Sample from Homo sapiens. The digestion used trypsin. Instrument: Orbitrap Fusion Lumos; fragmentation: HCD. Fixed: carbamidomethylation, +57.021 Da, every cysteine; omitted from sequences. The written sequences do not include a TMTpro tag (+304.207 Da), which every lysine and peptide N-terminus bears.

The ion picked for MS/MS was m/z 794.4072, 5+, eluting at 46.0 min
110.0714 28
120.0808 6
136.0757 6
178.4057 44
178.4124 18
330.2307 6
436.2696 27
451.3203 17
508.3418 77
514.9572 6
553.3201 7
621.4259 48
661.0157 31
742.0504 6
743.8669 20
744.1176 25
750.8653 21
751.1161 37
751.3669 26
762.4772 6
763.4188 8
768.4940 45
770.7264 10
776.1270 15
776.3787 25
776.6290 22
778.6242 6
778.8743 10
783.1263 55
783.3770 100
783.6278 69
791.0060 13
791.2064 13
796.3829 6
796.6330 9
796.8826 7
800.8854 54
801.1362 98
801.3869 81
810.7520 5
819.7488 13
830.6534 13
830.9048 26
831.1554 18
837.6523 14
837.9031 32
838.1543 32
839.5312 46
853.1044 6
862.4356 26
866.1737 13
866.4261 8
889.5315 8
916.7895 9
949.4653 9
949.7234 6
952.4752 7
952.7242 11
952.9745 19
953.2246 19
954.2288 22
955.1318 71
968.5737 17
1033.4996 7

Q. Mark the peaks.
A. 110.0714 (immonium H), 120.0808 (immonium F), 136.0757 (immonium Y), 330.2307 (b3 2+), 436.2696 (b5 2+), 451.3203 (y1), 508.3418 (y2), 514.9572 (b11 3+), 553.3201 (y7 2+), 621.4259 (y3), 661.0157 (b15 3+), 763.4188 (b11-NH3 2+), 768.4940 (y4), 770.7264 (b18 3+), 791.0060 (parent-NH3 5+), 791.2064 (parent-NH3 5+ M+1), 819.7488 (b19 3+), 839.5312 (y5), 862.4356 (b20 3+), 916.7895 (b21 3+), 955.1318 (b22 3+), 968.5737 (y6)

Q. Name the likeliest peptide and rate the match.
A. VVRPDSELGERPPEDNQSFQYDHEAFLGK
Estimated probability: 99%